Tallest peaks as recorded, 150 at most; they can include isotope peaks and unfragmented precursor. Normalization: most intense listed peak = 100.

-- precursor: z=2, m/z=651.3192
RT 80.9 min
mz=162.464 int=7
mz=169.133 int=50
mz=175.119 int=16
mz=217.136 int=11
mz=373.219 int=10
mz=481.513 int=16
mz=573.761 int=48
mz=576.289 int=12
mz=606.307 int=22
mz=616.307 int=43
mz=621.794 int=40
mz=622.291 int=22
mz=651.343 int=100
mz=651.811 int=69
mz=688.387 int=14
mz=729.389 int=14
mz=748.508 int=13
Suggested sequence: ENDTLLGADTPR
Match confidence: good, 90%
Next best: -
Modifications: none
Molecular formula: C53H88N16O22
Monoisotopic mass: 1300.6259 Da
Error: -1.6 ppm
Intensity explained: 16%
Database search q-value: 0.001
Organism: Pseudomonas aeruginosa
Neutral mass: 1300.624 Da
Ion assignments: y1 at 175.12, y3 at 373.22, y6 at 616.31, y7 at 729.39

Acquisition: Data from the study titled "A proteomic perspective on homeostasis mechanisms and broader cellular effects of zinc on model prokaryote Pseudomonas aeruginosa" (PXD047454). Biological source: Pseudomonas aeruginosa PAO1. Sample conditions: material: cells; medium: M9 minimal medium; time: 16 h (mid-log phase). Digested with trypsin. The peptides were measured on Q Exactive.